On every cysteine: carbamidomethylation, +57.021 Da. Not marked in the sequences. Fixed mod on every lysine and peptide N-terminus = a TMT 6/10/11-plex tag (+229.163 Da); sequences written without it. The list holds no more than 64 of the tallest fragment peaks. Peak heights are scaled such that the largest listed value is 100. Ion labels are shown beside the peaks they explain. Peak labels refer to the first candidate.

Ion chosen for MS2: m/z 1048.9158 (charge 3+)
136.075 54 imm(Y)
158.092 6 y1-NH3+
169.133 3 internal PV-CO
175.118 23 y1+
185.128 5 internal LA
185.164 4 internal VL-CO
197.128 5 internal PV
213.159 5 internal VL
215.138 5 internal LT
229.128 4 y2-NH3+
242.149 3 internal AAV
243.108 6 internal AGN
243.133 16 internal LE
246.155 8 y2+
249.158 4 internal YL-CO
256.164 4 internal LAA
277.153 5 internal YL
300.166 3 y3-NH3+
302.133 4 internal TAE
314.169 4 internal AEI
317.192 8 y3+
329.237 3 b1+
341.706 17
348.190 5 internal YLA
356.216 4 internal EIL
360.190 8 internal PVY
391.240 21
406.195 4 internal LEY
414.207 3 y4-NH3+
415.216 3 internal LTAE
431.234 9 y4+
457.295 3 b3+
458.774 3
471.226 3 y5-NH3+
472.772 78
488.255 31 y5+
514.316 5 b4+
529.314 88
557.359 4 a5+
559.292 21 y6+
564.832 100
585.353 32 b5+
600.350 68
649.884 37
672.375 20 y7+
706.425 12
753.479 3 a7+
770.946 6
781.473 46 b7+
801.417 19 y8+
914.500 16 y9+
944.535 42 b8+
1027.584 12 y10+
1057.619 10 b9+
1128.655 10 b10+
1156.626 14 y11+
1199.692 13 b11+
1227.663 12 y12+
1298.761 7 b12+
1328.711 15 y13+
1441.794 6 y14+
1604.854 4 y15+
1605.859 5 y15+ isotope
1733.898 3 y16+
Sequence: VGAGAPVYLAAVLEYLTAEILELAGNAAR
Probability correct: 99%
Alternatives: none in contention
Mods: only the fixed ones
Chemical formula: C141[13C]4H235N34[15N]O42
Theoretical neutral mass: 3143.7433 Da
Precursor error: -5.6 ppm
Explained intensity: 57%
Bond coverage: 26 of 28
Precursor neutral mass: 3143.726 Da
Order not shown by the fragments: G2-A3, P6-V7

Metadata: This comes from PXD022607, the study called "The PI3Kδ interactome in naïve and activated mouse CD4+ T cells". The analysed material came from Mus musculus. Sample conditions: material: CD4+ T cell blasts; extract: streptavidin affinity purification; mixed: p110δ-AviTag vs control pull-down, unstimulated vs TCR-stimulated. Enzyme used for proteolysis: trypsin. These are HCD spectra acquired on Q Exactive Plus.